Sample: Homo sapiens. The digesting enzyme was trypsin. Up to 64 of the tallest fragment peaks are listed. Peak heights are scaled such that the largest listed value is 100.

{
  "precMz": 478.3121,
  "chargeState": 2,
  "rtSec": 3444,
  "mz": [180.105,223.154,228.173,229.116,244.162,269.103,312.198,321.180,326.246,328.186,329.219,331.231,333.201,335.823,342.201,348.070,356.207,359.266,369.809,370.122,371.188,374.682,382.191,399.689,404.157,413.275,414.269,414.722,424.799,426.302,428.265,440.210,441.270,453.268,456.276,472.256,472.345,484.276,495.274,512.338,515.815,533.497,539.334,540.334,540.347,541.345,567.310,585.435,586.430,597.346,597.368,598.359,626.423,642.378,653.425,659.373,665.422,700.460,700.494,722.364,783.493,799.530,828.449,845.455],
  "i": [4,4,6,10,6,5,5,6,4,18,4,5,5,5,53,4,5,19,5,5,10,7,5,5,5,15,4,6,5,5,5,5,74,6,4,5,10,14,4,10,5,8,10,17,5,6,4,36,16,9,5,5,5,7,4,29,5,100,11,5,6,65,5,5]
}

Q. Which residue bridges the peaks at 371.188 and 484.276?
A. Measured gap 113.088 versus residue mass 113.084: a match to leucine or isoleucine (L/I).

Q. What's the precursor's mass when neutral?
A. 954.610 Da, where the mass equals 2 times (m/z − 1.00728).

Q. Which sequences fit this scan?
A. (+57.02)-VVDLLVIK
P(correct): 90%

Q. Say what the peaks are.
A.
359.266 → y3
472.345 → y4
585.435 → y5
700.460 → y6
799.530 → y7
371.188 → b3
484.276 → b4
597.368 → b5
228.173 → a2
326.246 → internal LLV
328.186 → internal VDL
342.201 → internal DLL
441.270 → internal VDLL

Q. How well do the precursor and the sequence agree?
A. Computed m/z 478.3130, giving -1.8 ppm error.

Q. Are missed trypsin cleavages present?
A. Count: 0.

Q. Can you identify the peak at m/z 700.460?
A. Peak m/z 700.460 -> y6: the last 6 residues (DLLVIK), charge 1+.

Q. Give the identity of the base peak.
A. For m/z 700.460, the assignment is y6: the last 6 residues (DLLVIK), charge 1+.